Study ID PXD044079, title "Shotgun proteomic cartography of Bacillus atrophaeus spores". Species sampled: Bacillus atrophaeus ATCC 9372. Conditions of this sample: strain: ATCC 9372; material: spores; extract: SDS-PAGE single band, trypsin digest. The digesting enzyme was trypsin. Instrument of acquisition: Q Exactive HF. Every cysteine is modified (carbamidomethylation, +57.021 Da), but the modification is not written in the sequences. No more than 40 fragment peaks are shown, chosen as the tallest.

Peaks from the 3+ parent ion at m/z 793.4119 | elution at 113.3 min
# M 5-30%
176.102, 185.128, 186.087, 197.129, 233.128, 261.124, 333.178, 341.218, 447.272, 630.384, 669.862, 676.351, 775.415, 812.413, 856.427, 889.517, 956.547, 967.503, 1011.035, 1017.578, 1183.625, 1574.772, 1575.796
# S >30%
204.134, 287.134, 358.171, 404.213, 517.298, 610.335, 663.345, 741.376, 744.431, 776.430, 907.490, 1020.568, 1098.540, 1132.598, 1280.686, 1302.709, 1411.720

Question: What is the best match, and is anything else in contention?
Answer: TGQAPVIHYMPYLYNLIAEGK (almost certain)

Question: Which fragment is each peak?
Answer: y2 (204.134), y3 (333.178), y4 (404.213), y5 (517.298), y6 (630.384), y7 (744.431), y8 (907.490), y9 (1020.568), y10 (1183.625), y11 (1280.686), y12 (1411.720), y13 (1574.772), y14^2 (856.427), y17^2 (1011.035), b3 (287.134), b4 (358.171), b9 (967.503), b10 (1098.540), internal IA (185.128), internal GQ (186.087), internal PV (197.129), internal PY-28 (233.128), internal PY (261.124), internal NLI (341.218), internal PVIH (447.272), internal PVIHY (610.335), internal PVIHYM (741.376)